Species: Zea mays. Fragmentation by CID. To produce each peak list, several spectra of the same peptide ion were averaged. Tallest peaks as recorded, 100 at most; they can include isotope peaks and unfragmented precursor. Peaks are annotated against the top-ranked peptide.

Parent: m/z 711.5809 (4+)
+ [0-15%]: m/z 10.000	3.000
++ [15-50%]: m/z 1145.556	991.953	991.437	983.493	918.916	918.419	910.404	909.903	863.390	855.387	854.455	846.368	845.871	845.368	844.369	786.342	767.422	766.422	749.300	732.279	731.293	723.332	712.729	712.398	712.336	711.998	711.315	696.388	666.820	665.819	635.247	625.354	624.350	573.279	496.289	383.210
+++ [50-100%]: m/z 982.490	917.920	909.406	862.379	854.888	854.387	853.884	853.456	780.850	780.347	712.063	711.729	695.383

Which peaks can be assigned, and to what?
  854.387 y15^2+ iso1
  853.884 y15^2+
  862.379 b8
  853.456 y8
  780.850 y14^2+ iso1
  909.406 y16-NH3^2+
  695.383 y6
  854.888 y15^2+ iso2
  780.347 y14^2+
  917.920 y16^2+
  982.490 y9
  918.419 y16^2+ iso1
  749.300 b7
  909.903 y16-NH3^2+ iso1
  845.368 b8-NH3
  846.368 b8-NH3 iso1
  854.455 y8 iso1
  696.388 y6 iso1
  863.390 b8 iso1
  731.293 b7-H2O
  844.369 b8-H2O
  624.350 y5
  910.404 y16-NH3^2+ iso2
  766.422 y7
  723.332 y13^2+
  991.437 y17^2+
  983.493 y9 iso1
  573.279 y10^2+
  383.210 y3
  625.354 y5 iso1
  635.247 b6
  767.422 y7 iso1
  1145.556 y10
  918.916 y16^2+ iso2
  665.819 y12^2+
  496.289 y4
  855.387 y15^2+ iso3
  991.953 y17^2+ iso1
  732.279 b7-NH3

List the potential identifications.
ATAEDFNLFQFNDGQYESAAQLHAR
Assignment confidence: 0.99

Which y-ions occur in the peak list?
y3, y4, y5, y6, y7, y8, y9, y10, y12, y13, y14, y15, y16 and y17.

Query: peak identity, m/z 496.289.
You are looking at y4 at m/z 496.289, which corresponds to the last 4 residues (LHAR), charge 1+.

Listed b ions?
b6, b7 and b8.